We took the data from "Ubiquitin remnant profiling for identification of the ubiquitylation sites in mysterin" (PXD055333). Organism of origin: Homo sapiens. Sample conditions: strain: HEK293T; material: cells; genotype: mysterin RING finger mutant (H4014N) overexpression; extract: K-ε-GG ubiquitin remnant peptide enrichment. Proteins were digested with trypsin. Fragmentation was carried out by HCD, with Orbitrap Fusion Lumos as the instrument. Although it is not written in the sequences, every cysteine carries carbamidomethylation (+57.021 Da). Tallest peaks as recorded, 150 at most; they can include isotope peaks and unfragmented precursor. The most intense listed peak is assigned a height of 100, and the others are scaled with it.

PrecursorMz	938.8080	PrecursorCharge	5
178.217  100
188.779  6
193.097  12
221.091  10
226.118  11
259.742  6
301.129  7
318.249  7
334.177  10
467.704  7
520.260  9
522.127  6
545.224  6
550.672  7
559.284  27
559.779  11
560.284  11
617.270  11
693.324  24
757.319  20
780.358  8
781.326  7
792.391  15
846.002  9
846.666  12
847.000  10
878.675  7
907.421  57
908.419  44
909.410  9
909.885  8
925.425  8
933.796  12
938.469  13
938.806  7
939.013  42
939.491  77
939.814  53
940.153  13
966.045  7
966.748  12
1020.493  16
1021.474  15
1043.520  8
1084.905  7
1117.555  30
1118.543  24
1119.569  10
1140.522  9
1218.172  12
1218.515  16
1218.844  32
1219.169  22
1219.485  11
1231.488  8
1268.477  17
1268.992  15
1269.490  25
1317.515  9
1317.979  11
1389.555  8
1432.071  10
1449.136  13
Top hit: GYIWNYGAIPQTWEDPGHNDK(gg)HTGCCGDNDPIDVCEIGSK (0.90)
Modified residues: a diglycine remnant of ubiquitin on K21; Theoretical neutral mass: 4689.0020 Da; Bond coverage: 10 of 39; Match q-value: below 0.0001; Protein match: Inorganic pyrophosphatase (PPA1, Q15181); Protein positions: 89-128; Taxon: Homo sapiens; Observed mass: 4689.004 Da
Fragment ions:
y6 693.324
y7 792.391
y8 907.421
y9 1020.493
y10 1117.555
y10²⁺ 559.284
y31³⁺ 1218.172
b2 221.091
b3 334.177
b4 520.260
b8 925.425
b5-NH3 617.270
b9-NH3 1021.474
b10-NH3 1118.543
a2 193.097
p⁵⁺ 938.806
internal PQ 226.118
internal WN 301.129
internal PQTWED 757.319
y8 13C 908.419
y31³⁺ 13C 1218.515
y31³⁺ 13C2 1218.844
y31³⁺ 13C3 1219.169